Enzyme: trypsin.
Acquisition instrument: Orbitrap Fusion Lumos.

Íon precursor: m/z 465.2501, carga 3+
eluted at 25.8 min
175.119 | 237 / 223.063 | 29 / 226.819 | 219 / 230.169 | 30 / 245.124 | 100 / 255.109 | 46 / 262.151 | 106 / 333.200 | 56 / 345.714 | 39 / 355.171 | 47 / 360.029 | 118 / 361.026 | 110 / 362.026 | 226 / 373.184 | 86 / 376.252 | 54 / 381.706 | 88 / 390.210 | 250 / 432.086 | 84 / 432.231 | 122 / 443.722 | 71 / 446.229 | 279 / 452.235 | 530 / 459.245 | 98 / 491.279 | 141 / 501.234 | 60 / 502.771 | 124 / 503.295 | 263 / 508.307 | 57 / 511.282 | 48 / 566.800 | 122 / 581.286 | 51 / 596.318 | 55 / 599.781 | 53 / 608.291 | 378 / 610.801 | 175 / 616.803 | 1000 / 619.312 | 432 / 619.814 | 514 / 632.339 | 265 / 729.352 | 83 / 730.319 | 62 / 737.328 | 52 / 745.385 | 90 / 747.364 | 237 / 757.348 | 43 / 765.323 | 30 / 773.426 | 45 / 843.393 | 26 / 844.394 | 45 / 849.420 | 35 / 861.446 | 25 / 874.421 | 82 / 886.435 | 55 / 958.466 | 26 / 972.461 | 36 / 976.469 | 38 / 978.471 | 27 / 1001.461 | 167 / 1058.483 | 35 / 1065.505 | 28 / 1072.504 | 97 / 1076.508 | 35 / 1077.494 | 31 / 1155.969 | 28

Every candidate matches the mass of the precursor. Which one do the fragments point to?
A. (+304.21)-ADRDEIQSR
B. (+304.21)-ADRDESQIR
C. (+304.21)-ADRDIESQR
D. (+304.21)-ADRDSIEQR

Choose A, (+304.21)-ADRDEIQSR. Matched b and y ions by option: 13 for A, 10 for B, 9 for C and 7 for D.

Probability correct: 99%
Labelled peaks:
| m/z | ion |
|---|---|
| 175.119 | y1 |
| 245.124 | y2-NH3 |
| 262.151 | y2 |
| 373.184 | y3-NH3 |
| 376.252 | b1 |
| 381.706 | b4++ |
| 390.210 | y3 |
| 443.722 | y7-NH3++ |
| 446.229 | b5++ |
| 452.235 | y7++ |
| 459.245 | parent-H2O+++ |
| 491.279 | b2 |
| 501.234 | y8-NH3++ |
| 502.771 | b6++ |
| 503.295 | y4 |
| 566.800 | b7++ |
| 632.339 | y5 |
| 729.352 | y6-H2O |
| 745.385 | b4-NH3 |
| 747.364 | y6 |
| 874.421 | b5-NH3 |
| 886.435 | y7-NH3 |
| 1001.461 | y8-NH3 |